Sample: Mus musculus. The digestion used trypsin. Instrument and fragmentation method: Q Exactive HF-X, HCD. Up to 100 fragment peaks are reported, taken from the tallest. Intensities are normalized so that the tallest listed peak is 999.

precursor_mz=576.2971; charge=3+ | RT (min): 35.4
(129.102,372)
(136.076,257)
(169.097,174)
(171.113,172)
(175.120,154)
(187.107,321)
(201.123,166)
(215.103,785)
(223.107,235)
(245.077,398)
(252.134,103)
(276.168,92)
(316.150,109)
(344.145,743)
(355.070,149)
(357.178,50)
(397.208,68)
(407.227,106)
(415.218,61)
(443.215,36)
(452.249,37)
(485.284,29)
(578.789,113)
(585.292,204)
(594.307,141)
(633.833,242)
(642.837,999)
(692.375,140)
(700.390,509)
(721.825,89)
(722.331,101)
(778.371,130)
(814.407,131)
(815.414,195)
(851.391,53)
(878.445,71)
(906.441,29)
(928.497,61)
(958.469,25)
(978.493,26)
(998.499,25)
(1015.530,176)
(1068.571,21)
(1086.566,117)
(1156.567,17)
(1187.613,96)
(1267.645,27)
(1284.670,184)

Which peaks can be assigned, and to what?
m/z 642.84: y11++
m/z 215.10: b2
m/z 344.15: b3
m/z 700.39: y5
m/z 245.08: internal-DE
m/z 129.10: y1-H2O
m/z 187.11: a2
m/z 136.08: Imm-Y
m/z 633.83: y11-H2O++
m/z 815.41: y6
m/z 1284.67: y11
m/z 1015.53: y8
m/z 201.12: internal-SL
m/z 594.31: y10++
m/z 692.38: y12++
m/z 814.41: y14++
m/z 1086.57: y9
m/z 316.15: a3
m/z 407.23: y3
m/z 1187.61: y10
m/z 415.22: a4
m/z 928.50: y7
m/z 357.18: internal-PTAS
m/z 443.22: b4
m/z 1267.65: y11-NH3
m/z 998.50: y8-NH3

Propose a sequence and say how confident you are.
VDEVPTASLDHRPYK, almost certain

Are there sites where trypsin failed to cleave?
No.

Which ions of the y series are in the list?
y3, y5, y6, y7, y8, y9, y10, y11, y12 and y14.

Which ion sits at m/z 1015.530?
That peak, m/z 1015.530, is y8: the last 8 residues (SLDHRPYK), charge 1+.